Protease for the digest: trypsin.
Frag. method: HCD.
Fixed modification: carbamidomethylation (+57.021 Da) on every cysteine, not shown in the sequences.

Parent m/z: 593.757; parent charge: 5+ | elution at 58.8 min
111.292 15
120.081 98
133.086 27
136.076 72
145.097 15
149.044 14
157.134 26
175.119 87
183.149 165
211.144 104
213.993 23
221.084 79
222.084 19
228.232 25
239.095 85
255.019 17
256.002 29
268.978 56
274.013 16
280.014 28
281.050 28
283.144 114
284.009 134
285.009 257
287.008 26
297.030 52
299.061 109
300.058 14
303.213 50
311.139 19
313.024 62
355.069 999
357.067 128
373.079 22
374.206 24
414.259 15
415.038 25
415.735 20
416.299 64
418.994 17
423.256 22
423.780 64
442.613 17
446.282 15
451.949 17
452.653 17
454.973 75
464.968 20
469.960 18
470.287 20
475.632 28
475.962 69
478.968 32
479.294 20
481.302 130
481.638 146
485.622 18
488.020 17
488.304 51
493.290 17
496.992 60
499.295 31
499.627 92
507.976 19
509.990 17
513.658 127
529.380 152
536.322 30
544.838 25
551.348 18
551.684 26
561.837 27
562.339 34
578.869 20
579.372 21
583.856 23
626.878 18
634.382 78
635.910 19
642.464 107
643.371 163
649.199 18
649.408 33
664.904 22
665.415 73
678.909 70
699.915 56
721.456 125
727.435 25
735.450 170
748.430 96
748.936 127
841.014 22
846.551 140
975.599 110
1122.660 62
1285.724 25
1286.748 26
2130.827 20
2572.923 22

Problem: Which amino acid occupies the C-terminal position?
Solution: That is arginine (R).

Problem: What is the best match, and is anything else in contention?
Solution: RIFQERLKITALPLYFEGFLLIKR (99%)

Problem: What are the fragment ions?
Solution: 120.081 (immonium F), 136.076 (immonium Y), 175.119 (y1), 303.213 (y2), 374.206 (internal PLY), 415.735 (b6^2+), 416.299 (y3), 423.780 (y7^2+), 479.294 (y8-H2O^2+), 488.304 (y8^2+), 499.295 (y12^3+), 529.380 (y4), 536.322 (b8^2+), 561.837 (y9^2+), 562.339 (y9^2+ iso1), 583.856 (b9-H2O^2+), 634.382 (b10-H2O^2+), 642.464 (y5), 643.371 (y10^2+), 678.909 (b11^2+), 699.915 (y11^2+), 735.450 (b12^2+), 748.430 (y12^2+), 748.936 (y12^2+ iso1), 846.551 (y7), 975.599 (y8), 1122.660 (y9), 1285.724 (y10)

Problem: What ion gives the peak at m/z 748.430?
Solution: Identity of m/z 748.430: y12^2+ - the last 12 residues (PLYFEGFLLIKR), charge 2+.